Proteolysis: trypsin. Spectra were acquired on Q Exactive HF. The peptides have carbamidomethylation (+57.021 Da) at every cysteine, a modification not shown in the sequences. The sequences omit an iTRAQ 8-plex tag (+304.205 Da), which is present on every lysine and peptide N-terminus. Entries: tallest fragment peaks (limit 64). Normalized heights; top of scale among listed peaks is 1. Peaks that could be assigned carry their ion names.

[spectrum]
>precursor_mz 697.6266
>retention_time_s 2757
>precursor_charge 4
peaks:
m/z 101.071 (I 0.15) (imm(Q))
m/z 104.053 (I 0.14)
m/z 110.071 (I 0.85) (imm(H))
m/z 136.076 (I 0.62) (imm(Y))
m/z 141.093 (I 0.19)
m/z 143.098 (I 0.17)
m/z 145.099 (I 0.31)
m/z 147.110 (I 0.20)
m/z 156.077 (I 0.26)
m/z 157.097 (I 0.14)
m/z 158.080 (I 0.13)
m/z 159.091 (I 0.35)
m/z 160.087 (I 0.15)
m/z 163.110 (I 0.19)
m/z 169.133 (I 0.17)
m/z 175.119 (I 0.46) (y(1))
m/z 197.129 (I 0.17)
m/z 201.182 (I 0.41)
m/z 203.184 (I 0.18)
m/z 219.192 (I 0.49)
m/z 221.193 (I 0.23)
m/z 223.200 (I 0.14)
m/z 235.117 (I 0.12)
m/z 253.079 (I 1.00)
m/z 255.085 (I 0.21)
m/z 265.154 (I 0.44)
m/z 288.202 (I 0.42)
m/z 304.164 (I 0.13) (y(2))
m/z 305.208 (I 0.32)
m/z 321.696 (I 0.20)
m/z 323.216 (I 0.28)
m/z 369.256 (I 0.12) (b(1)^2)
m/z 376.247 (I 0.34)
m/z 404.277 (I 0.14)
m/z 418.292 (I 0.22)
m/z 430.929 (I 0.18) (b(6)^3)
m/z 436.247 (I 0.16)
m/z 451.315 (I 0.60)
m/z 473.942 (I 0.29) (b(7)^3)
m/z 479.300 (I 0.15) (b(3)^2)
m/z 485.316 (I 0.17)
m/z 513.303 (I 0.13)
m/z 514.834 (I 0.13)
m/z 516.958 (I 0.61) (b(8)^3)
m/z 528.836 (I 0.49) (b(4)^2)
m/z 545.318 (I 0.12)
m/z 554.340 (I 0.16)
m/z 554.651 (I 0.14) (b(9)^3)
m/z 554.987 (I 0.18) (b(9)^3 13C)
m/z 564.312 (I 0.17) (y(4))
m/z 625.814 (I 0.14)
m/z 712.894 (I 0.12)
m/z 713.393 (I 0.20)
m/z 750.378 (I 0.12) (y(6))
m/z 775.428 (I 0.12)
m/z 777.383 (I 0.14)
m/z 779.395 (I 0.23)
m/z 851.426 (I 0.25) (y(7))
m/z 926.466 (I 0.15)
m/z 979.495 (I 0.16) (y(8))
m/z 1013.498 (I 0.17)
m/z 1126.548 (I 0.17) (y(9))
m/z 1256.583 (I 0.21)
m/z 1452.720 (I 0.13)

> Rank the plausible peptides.
KYGVPHEEIFQTADLFER (very high, 99%)

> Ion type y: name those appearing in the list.
y1, y2, y4, y6, y7, y8 and y9.

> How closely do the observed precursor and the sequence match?
Theoretical m/z 697.6286; mass error -2.9 ppm.